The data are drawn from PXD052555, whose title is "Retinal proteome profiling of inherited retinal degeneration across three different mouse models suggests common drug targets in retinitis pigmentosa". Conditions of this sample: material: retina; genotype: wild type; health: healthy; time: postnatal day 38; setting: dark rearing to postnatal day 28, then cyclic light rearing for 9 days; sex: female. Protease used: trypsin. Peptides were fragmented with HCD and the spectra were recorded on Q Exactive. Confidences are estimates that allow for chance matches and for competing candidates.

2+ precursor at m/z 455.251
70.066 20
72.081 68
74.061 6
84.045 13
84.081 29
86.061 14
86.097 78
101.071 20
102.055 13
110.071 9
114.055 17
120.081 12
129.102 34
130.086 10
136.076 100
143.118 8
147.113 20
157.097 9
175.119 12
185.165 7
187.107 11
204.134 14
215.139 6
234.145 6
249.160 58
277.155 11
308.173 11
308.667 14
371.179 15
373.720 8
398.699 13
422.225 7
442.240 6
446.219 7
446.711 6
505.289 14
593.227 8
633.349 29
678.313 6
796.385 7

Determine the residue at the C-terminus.
K, lysine.

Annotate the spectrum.
84.045: imm(Q-NH3)
84.081: imm(K-NH3)
86.097: imm(L/I)
101.071: imm(Q)
129.102: y1-H2O
130.086: y1-NH3
136.076: imm(Y)
147.113: y1
249.160: a2
277.155: b2
308.667: y5-NH3^2
373.720: y6^2
505.289: y4
633.349: y5

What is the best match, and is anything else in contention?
{"YLQMARK": "almost certain"}

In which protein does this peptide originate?
Clathrin heavy chain 1 (Cltc, Q68FD5), residues 1156 to 1162; it is shared, with other genes numbering 1.

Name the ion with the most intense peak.
m/z 136.076 is assigned as imm(Y), that is, the immonium ion of tyrosine.

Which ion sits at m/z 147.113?
m/z 147.113 is labelled y1, which refers to the last residue (K), charge 1+.

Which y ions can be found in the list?
y1, y4, y5 and y6.